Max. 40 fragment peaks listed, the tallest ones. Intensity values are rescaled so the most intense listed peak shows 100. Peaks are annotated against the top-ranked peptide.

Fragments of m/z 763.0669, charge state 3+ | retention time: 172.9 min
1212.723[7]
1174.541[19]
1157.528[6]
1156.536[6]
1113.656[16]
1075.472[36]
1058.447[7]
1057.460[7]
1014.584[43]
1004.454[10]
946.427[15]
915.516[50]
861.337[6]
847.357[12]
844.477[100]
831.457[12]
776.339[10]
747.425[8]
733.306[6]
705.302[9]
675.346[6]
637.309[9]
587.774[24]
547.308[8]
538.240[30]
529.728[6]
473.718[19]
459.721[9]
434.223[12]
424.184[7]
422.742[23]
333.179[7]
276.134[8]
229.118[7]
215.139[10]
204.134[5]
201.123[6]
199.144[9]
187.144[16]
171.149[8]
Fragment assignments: 204.134 [y2+], 333.179 [y3+], 434.223 [y4+], 547.308 [y5+], 747.425 [y7+], 844.477 [y8+], 422.742 [y8++], 915.516 [y9+], 1014.584 [y10+], 1113.656 [y11+], 1212.723 [y12+], 215.139 [b2+], 847.357 [b7+], 946.427 [b8+], 1075.472 [b9+], 1174.541 [b10+], 1057.460 [b9-H2O+], 1058.447 [b9-NH3+], 1156.536 [b10-H2O+], 187.144 [a2+], 171.149 [internal-VV-CO], 199.144 [internal-VV], 201.123 [internal-SL], 229.118 [internal-VE]
Peptide: TIQDM[Oxidation]QNVEVVVAPSLLTEGK, 0.99
Calculated monoisotopic mass: 2286.1777 Da | Precursor error: +0.5 ppm | Precursor neutral mass: 2286.179 Da | Residues the ladder does not order: T1-I2, Q3-N7, S15-L16, G20-K21

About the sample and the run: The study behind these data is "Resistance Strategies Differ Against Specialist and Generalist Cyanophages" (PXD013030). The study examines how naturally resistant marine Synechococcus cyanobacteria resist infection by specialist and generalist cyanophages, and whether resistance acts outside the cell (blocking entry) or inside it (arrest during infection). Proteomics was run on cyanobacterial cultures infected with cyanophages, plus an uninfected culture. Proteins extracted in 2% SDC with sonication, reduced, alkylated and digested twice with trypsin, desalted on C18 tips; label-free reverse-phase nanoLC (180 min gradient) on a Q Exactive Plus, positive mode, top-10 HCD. Sample conditions: organism: Synechococcus; treatment: cyanophage infection. Protease: trypsin. Frag. method: HCD.